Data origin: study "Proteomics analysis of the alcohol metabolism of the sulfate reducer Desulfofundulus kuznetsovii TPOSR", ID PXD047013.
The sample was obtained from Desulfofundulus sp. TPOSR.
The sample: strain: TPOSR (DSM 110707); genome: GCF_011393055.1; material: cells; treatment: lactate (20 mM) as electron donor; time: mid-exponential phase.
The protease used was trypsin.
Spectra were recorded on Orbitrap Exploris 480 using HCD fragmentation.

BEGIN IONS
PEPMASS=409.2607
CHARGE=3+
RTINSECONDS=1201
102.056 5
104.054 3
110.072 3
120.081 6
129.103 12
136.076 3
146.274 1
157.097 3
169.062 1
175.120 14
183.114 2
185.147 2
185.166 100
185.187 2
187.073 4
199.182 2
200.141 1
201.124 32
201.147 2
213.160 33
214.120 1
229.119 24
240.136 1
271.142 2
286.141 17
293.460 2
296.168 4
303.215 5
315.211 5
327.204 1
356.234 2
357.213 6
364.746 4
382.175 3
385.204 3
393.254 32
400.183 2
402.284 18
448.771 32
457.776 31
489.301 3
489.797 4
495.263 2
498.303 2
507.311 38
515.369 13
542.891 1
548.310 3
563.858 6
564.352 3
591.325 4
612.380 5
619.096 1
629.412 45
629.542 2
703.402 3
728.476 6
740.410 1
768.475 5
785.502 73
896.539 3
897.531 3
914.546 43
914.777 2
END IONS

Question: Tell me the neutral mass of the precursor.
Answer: The calculation (m/z − 1.00728) × 3 returns 1224.760 Da.

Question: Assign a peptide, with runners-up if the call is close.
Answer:
* VIVEGVNIVKR	almost certain, 99%

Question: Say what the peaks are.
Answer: E immonium = 102.06; internal GV-CO = 129.10; internal GV = 157.10; internal EG-H2O = 169.06; y1 = 175.12; a2 = 185.17; internal EG = 187.07; internal VE-CO = 201.12; b2 = 213.16; internal VN = 214.12; internal VE = 229.12; internal GVN = 271.14; internal VEG = 286.14; y2 = 303.22; y5++ = 315.21; internal VNI = 327.20; y6-NH3++ = 356.23; y6++ = 364.75; y7++ = 393.25; internal EGVN = 400.18; y3 = 402.28; y8-H2O++ = 448.77; y8++ = 457.78; y9-H2O++ = 498.30; y9++ = 507.31; y4 = 515.37; y10++ = 563.86; y5-NH3 = 612.38; y5 = 629.41; y6 = 728.48; y7-NH3 = 768.48; y7 = 785.50; y8-H2O = 896.54; y8 = 914.55

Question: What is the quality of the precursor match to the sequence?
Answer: Taking 409.2591 as the calculated m/z, the error equals +4.0 ppm.

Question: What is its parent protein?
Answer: Large ribosomal subunit protein uL24 (rplX, A0A1M6G8N8, Desulfofundulus thermosubterraneus), residues 36 to 46.

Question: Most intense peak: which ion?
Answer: The identity of the m/z 185.166 peak is a2: the first 2 residues (VI), charge 1+, minus CO.

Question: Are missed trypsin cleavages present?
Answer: Yes; the enzyme missed 1, after K10.